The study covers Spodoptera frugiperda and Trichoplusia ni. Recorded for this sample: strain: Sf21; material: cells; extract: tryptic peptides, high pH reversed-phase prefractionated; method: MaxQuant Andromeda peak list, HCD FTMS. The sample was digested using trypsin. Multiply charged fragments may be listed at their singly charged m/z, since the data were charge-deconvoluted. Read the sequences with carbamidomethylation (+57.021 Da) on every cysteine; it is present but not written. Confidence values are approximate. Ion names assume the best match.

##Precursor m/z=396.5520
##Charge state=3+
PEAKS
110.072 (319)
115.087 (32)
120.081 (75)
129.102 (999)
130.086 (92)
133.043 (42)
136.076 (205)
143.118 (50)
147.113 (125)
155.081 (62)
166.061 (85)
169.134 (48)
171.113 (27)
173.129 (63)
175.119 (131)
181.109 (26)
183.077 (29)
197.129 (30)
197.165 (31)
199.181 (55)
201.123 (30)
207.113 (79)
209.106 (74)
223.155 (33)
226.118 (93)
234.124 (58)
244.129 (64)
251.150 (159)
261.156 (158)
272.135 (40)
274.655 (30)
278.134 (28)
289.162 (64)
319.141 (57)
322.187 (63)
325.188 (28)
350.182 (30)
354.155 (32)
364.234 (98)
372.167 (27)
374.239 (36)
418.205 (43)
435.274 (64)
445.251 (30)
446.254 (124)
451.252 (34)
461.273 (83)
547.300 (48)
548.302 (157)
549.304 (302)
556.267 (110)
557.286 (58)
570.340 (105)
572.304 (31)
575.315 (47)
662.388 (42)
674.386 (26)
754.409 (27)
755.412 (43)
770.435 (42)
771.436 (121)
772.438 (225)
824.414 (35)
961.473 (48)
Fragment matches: 147.113 = y1+, 261.156 = y2+, 374.239 = y3+, 461.273 = y4+, 824.414 = y7+, 961.473 = y8+, 364.234 = b3+, 435.274 = b4+, 129.102 = y1-H2O+, 130.086 = y1-NH3+, 244.129 = y2-NH3+, 572.304 = y5-H2O+, 199.181 = a2+, 322.187 = internal-IHA, 372.167 = internal-HAY, 110.072 = imm. H, 136.076 = imm. Y
Top hit: LIHAYESLNK (confidence 99%)
Mods: none | Formula: C54H86N14O16 | Error: -0.4 ppm | Cleavages seen: 7 of 9 | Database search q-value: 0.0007 | From protein: LOW QUALITY PROTEIN: CLIP-associating protein (LOC118280082, A0A9R0F4G4) | Observed mass: 1186.634 Da | Order not fixed by the main ion series: Y5-E6